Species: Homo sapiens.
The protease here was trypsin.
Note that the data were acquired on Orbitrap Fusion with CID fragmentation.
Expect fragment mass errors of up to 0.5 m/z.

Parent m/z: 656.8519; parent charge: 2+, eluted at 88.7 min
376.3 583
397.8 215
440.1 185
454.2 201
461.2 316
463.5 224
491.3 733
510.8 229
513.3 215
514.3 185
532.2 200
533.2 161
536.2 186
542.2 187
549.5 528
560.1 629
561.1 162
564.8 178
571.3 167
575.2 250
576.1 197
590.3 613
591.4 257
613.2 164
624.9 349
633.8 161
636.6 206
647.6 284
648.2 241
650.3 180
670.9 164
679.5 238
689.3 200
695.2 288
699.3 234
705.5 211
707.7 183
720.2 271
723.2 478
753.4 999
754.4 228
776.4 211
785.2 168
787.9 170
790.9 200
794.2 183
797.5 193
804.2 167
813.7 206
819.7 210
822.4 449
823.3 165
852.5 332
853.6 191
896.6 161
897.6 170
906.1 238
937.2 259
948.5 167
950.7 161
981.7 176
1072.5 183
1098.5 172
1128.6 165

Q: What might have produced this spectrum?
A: SPFEVYVDK(+229.16) - 99%

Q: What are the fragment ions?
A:
376.3	y(1)
491.3	y(2)
590.3	y(3)
753.4	y(4)
852.5	y(5)
981.7	y(6)
1128.6	y(7)
564.8	y(7)^2+
461.2	b(4)
560.1	b(5)
723.2	b(6)
822.4	b(7)
542.2	b(5)-18
561.1	b(5) M+1
591.4	y(3) M+1
754.4	y(4) M+1
823.3	b(7) M+1
853.6	y(5) M+1

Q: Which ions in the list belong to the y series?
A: y1, y2, y3, y4, y5, y6 and y7.

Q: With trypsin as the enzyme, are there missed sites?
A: It has none.

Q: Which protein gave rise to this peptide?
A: Filamin-A (FLNA, P21333), residues 368 to 376.

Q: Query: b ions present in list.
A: b4, b5, b6 and b7.